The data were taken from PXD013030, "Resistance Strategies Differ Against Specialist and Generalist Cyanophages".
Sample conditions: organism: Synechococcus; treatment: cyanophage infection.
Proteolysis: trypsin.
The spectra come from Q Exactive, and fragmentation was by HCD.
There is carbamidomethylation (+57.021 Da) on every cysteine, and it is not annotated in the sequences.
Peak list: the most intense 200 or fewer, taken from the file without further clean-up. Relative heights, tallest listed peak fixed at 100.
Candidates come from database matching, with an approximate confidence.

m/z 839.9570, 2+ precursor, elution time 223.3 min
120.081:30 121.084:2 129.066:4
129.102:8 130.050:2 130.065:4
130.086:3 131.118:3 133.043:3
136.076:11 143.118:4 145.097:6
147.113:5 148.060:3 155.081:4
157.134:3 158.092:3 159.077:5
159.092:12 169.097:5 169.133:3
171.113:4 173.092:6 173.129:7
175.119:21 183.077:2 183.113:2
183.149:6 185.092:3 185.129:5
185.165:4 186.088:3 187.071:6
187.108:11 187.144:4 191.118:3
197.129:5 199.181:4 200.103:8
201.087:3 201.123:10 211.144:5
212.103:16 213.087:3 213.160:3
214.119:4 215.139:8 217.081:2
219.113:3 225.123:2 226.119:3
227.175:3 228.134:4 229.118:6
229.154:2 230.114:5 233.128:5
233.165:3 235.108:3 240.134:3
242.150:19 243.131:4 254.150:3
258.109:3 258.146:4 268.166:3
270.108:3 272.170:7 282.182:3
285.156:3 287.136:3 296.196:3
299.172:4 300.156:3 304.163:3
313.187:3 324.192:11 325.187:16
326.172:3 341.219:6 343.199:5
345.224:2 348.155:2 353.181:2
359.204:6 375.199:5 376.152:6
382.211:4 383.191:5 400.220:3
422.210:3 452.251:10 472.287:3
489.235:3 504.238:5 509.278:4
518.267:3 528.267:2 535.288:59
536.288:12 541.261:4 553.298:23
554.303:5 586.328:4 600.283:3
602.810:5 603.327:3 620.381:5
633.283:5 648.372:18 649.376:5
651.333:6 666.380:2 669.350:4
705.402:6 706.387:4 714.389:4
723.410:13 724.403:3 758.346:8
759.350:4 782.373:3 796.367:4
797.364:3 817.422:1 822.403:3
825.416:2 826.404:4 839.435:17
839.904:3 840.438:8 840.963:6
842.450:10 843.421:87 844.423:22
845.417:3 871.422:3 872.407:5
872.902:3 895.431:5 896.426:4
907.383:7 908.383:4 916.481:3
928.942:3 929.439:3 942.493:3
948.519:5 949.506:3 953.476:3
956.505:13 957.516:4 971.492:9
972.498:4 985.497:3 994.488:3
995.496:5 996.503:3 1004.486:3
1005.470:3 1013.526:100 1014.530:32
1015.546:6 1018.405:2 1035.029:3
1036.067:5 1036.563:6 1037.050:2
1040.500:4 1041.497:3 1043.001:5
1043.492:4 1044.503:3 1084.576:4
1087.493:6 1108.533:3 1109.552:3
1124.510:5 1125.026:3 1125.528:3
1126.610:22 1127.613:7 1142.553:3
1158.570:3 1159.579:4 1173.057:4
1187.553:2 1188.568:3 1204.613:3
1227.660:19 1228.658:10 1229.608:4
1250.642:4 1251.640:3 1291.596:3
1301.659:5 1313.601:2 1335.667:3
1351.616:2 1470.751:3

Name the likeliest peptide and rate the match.
  (pyro)-QVLQTIGLPLEEAER | confident

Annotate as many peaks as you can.
y9 (1013.526), y7 (843.421), b5-H2O (535.288), y9 M+1 (1014.530), b5 (553.298), y7 M+1 (844.423), y10 (1126.610), y1 (175.119), y11 (1227.660), int. LQ (242.150), b6-H2O (648.372), int. LQT-H2O (325.187), int. QT-H2O (212.103), y8 (956.505), b7 (723.410), b5-H2O M+1 (536.288), b3 (324.192), b4 (452.251), y11 M+1 (1228.658), int. TI (215.139), y10 M+1 (1127.613), int. VLQ (341.219), int. EA-CO (173.092), int. LP-CO (183.149), y3 (375.199), int. TI-H2O (197.129), y5 (633.283), int. LP (211.144), int. LQT (343.199), b5 M+1 (554.303), y4 (504.238), int. QT (230.114), b6-H2O M+1 (649.376), int. IG-CO (143.118), y8 M+1 (957.516), int. VL-CO (185.165), int. TI-CO (187.144), int. IG (171.113), y2-NH3 (287.136), int. EA (201.087), int. QTIG (400.220), int. VL (213.160), int. GLP (268.166), y7++ (422.210), a3 (296.196), y1-NH3 (158.092), y2 (304.163), y7-H2O (825.416), a2 (183.113), b6 (666.380), int. EA-H2O (183.077)

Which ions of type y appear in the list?
y1, y2, y3, y4, y5, y7, y8, y9, y10 and y11.

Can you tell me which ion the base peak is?
Ion: y9. m/z: 1013.526. Corresponds to the last 9 residues (GLPLEEAER), charge 1+.

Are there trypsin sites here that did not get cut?
It has none.

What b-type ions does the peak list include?
b3, b4, b5, b6 and b7.